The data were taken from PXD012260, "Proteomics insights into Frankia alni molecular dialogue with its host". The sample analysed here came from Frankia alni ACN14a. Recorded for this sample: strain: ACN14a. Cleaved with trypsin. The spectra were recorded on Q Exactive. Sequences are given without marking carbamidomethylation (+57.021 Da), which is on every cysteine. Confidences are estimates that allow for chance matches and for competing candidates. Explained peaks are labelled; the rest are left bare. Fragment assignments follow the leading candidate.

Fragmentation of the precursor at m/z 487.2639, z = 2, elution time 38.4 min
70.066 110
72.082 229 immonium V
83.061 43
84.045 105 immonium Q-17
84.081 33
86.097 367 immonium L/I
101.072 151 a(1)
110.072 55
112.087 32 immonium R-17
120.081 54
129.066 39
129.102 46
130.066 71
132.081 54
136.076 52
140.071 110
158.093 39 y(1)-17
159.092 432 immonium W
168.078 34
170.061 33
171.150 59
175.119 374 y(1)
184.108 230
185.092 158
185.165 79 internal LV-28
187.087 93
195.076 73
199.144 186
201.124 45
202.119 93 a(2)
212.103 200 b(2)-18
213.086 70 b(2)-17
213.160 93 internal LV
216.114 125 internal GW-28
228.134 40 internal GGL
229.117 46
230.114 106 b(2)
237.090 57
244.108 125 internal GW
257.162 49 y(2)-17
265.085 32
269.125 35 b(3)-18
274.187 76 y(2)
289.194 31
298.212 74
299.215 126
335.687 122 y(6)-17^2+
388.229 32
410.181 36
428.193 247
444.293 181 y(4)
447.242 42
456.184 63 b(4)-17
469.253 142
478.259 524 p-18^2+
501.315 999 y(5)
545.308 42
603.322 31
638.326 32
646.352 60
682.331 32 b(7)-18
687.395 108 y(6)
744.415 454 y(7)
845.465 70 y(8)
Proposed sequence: QTGWGGLVR
Confidence in the match: 99%
Mods: none; Formula: C43H68N14O12; Theoretical neutral mass: 972.5141 Da; Bond coverage: 7 of 8; From protein: Glycosyl transferase (FRAAL6633, Q0RBD0); Measured neutral mass: 972.513 Da; Residues whose order the peaks leave open: G6-L7